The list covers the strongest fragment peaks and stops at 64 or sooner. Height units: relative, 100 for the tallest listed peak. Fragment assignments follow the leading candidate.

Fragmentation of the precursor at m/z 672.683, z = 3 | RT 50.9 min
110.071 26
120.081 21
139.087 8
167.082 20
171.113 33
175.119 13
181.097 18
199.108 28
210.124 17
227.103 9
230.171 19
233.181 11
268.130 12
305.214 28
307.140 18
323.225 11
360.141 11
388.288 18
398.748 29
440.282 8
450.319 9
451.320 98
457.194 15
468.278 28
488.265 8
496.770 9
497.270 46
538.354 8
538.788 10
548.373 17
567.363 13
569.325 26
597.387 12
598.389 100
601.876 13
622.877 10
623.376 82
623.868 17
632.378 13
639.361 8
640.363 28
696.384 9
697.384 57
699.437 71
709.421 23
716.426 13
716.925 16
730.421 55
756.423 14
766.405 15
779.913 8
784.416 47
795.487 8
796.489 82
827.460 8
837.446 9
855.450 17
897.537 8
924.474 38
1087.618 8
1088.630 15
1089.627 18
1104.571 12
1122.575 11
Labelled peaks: 451.320: y1 +K[+304.2071] | 598.389: y2 +F | 699.437: y3 +T | 796.489: y4 +P | 398.748: y4 2+ | 897.537: y5 +T | 468.278: b1 +[+304.2071]-Y | 569.325: b2 +T | 640.363: b3 +A | 697.384: b4 +G | 784.416: b5 +S | 855.450: b6 +A | 766.405: b5-H2O | 837.446: b6-H2O | 924.474: b7-H3PO4 | 1122.575: b9-H3PO4 | 440.282: a1 | 756.423: a5 | 827.460: a6 | 171.113: int(PT-CO) | 181.097: int(PT-H2O) | 199.108: int(PT) | 120.081: imm(F) | 305.214: cleaved tag
Call: [+304.2071]-YTAGSAS[+79.9663]PTPTFK[+304.2071] - firm, 99%
Formula: C76[13C]14H141N16[15N]4O29P; Explained intensity: 55%; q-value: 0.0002; Source protein: Bridge-like lipid transfer protein family member 1 (BLTP1, Q2LD37); Position in protein: 2597-2609; Neutral mass: 2015.027 Da; Residues the ladder does not order: S7-P8

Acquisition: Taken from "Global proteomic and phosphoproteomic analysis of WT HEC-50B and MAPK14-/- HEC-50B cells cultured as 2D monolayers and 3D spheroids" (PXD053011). Organism of origin: Homo sapiens. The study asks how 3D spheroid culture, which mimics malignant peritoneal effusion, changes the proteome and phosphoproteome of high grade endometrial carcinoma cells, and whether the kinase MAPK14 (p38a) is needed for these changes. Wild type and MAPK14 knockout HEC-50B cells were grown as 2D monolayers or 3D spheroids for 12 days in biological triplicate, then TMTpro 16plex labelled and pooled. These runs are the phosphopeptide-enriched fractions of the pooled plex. Sample conditions: strain: HEC-50B; material: cells; time: 12 days culture; extract: phosphopeptides (Fe-NTA enrichment); mixed conditions: wild type and MAPK14 knockout, 2D monolayer and 3D spheroid; fraction: 3. The protein sample was treated with trypsin for digestion. Instrument and fragmentation method: Orbitrap Exploris 480, HCD.